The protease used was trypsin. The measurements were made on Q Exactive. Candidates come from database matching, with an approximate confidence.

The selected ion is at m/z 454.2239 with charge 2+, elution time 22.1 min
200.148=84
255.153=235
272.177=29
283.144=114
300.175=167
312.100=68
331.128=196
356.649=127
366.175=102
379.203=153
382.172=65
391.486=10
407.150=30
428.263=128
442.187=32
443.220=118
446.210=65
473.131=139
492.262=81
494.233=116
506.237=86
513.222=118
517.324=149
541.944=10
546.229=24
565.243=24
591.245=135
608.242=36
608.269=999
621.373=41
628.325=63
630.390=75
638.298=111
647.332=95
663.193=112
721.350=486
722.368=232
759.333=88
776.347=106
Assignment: WINDTMK (prob. 0.98)
Elemental formula: C40H62N10O12S
Monoisotopic mass: 906.4269 Da
Mass error: +6.9 ppm
Explained intensity: 45%
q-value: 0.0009
Precursor neutral mass: 906.433 Da
Annotation:
200.148=84 "n/a"
255.153=235 "n/a"
272.177=29 "a2"
283.144=114 "n/a"
300.175=167 "b2"
312.100=68 "n/a"
331.128=196 "int(NDT)"
356.649=127 "n/a"
366.175=102 "n/a"
379.203=153 "y3"
382.172=65 "n/a"
391.486=10 "n/a"
407.150=30 "n/a"
428.263=128 "n/a"
442.187=32 "n/a"
443.220=118 "n/a"
446.210=65 "n/a"
473.131=139 "n/a"
492.262=81 "n/a"
494.233=116 "y4"
506.237=86 "n/a"
513.222=118 "n/a"
517.324=149 "n/a"
541.944=10 "n/a"
546.229=24 "n/a"
565.243=24 "n/a"
591.245=135 "y5-NH3"
608.242=36 "n/a"
608.269=999 "y5"
621.373=41 "n/a"
628.325=63 "n/a"
630.390=75 "n/a"
638.298=111 "n/a"
647.332=95 "n/a"
663.193=112 "n/a"
721.350=486 "y6"
722.368=232 "n/a"
759.333=88 "n/a"
776.347=106 "n/a"